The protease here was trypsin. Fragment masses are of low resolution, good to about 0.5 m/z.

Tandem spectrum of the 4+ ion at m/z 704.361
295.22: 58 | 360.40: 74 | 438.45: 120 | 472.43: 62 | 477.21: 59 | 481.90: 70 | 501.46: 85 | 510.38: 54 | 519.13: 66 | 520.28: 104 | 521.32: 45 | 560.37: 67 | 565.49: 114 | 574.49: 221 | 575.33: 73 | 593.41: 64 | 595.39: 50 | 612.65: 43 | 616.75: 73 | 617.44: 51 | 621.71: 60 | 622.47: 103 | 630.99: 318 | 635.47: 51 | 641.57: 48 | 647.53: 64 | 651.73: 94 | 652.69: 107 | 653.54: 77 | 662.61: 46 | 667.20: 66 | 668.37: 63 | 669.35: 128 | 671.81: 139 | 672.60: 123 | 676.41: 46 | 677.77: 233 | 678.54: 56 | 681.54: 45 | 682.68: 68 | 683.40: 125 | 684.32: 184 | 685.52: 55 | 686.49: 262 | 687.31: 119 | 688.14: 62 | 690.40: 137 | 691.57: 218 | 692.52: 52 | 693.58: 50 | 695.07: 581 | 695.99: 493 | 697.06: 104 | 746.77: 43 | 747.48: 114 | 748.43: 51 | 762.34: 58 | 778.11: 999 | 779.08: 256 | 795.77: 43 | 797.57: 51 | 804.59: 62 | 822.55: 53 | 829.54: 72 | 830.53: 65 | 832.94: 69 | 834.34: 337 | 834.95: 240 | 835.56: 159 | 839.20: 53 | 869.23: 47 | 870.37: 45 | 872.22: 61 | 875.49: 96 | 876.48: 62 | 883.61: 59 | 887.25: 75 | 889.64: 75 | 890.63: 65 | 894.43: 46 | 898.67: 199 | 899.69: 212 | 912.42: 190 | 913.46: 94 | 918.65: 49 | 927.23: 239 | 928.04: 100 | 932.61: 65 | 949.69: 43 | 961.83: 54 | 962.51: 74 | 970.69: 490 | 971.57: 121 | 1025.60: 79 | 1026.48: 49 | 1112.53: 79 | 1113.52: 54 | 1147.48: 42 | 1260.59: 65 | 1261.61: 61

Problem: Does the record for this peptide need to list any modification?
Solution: None.

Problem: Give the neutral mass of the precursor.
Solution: Multiplying (m/z − 1.00728) by 4 gives a neutral mass of 2813.415 Da.

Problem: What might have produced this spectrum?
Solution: LGAHTGPIQSGQIYSGGSISVFHELMK
Conf.: very high
Other contenders: none close

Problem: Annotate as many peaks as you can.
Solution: 438.45 = b9²⁺; 520.28 = y4; 521.32 = y4 13C; 574.49 = b12²⁺; 630.99 = b13²⁺; 690.40 = y19³⁺; 747.48 = b8; 748.43 = b8 13C; 778.11 = y14²⁺; 834.34 = y15²⁺; 875.49 = b9; 876.48 = b9 13C; 898.67 = y16²⁺; 927.23 = y17²⁺; 962.51 = b10; 970.69 = y18²⁺; 1147.48 = b12